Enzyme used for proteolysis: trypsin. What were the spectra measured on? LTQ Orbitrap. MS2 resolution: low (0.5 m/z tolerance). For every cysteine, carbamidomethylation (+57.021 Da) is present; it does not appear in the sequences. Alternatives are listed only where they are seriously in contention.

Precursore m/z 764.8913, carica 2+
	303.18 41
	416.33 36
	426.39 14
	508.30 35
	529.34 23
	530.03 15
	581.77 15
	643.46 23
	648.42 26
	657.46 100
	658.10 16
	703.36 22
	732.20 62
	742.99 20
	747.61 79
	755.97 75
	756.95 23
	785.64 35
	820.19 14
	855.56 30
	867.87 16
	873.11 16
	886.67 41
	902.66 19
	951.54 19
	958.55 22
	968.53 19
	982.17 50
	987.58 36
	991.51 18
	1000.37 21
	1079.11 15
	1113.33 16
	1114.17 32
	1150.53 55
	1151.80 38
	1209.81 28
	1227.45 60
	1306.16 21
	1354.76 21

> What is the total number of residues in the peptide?
12 residues long.

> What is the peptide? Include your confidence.
TNYYTTQQLIQR
Chance of being right: 0.99

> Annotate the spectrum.
657.46 y(5); 755.97 parent-H2O^2+; 1150.53 y(9); 886.67 y(7); 303.18 y(2); 416.33 y(3); 987.58 y(8); 785.64 y(6); 648.42 y(10)-H2O^2+; 643.46 b(5); 529.34 y(4); 1354.76 b(11); 1000.37 b(8); 1113.33 b(9)

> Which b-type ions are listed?
b5, b8, b9 and b11.

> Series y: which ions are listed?
y2, y3, y4, y5, y6, y7, y8 and y9.

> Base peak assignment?
What appears at m/z 657.46 is y(5), namely the last 5 residues (QLIQR), charge 1+.